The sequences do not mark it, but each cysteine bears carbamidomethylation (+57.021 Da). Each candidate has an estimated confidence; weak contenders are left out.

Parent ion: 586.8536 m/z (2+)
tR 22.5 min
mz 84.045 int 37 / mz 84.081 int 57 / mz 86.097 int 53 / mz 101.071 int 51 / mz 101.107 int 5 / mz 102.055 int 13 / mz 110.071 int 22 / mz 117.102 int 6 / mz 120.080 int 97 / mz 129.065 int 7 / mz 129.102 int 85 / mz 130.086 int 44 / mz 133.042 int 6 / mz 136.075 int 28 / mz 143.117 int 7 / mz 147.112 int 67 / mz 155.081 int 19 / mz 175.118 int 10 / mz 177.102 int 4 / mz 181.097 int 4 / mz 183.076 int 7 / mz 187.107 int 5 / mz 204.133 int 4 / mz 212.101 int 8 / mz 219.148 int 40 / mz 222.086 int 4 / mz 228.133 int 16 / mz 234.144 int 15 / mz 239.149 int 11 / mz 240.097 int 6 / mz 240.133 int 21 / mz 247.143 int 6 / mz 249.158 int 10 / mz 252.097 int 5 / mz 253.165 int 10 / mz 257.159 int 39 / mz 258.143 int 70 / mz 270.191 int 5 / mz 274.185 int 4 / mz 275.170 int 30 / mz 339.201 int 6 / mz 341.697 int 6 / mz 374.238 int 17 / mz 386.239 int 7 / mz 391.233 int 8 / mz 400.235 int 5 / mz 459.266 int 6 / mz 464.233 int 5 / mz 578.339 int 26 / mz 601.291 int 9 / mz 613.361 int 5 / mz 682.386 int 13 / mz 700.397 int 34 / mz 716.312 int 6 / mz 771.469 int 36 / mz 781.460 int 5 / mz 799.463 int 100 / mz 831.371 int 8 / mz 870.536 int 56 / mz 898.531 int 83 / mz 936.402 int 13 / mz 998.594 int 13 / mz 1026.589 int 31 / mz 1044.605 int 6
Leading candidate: IRELTSVVQK [0.99]
PTMs: none
Elemental formula: C51H93N15O16
Theoretical neutral mass: 1171.6925 Da
Error: +0.1 ppm
Cleavages seen: 6 of 9
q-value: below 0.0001
Protein: 40S ribosomal protein S3 (PTTT1_LOCUS48899, A0A8J9X6S6)
Species: Phaeodactylum tricornutum
Precursor neutral mass: 1171.693 Da
Order not shown by the fragments: I1-R2, E3-T5
Peak labels: 84.045 imm. E-H2O, 84.081 imm. K-NH3, 86.097 imm. L/I, 101.071 imm. Q, 101.107 imm. K, 102.055 imm. E, 129.102 y1-H2O, 130.086 y1-NH3, 147.112 y1, 187.107 int. SV, 228.133 int. VQ, 253.165 b2-NH3, 257.159 y2-H2O, 258.143 y2-NH3, 270.191 b2, 275.170 y2, 341.697 b6-H2O^2, 374.238 y3, 391.233 b7-H2O^2, 400.235 b7^2, 578.339 prec-NH3^2, 613.361 b5, 682.386 b6-H2O, 700.397 b6, 771.469 a7, 781.460 b7-H2O, 799.463 b7, 870.536 a8, 898.531 b8, 998.594 a9, 1026.589 b9

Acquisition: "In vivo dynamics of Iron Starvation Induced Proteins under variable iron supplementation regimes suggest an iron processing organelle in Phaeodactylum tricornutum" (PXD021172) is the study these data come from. The sample comes from Phaeodactylum tricornutum. Sample details: material: cells. Protein digestion was performed with trypsin. Instrument of acquisition: Q Exactive Plus.